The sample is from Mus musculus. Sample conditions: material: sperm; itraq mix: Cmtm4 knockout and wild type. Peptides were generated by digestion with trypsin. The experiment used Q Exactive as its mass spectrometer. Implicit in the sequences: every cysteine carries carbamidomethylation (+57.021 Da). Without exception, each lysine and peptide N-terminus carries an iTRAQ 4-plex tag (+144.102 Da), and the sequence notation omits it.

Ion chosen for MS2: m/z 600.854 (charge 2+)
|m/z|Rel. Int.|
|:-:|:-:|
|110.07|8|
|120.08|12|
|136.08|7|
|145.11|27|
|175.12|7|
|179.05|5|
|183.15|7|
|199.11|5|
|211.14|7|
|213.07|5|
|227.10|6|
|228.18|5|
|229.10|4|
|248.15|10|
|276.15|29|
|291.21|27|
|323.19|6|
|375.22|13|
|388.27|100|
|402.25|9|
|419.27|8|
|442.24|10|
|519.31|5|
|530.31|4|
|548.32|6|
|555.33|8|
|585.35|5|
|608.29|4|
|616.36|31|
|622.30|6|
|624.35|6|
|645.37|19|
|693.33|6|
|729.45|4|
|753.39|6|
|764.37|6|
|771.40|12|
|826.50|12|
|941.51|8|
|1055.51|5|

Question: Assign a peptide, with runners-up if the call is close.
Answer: MVPLPMPK
Estimated probability: 0.99
Competing matches: none

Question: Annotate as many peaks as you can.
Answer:
  145.11 intact tag
  183.15 int. PL-CO
  211.14 int. PL
  229.10 int. PM
  248.15 a1
  276.15 b1
  291.21 y1
  375.22 b2
  388.27 y2
  519.31 y3
  585.35 b4
  616.36 y4
  729.45 y5
  826.50 y6

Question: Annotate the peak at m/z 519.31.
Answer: m/z 519.31 = y3; the last 3 residues (MPK), charge 1+.

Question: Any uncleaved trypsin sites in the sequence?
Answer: Missed sites: 0.

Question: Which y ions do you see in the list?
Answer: y1, y2, y3, y4, y5 and y6.

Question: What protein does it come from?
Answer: Carnitine O-acetyltransferase (Crat, P47934), residues 372 to 379.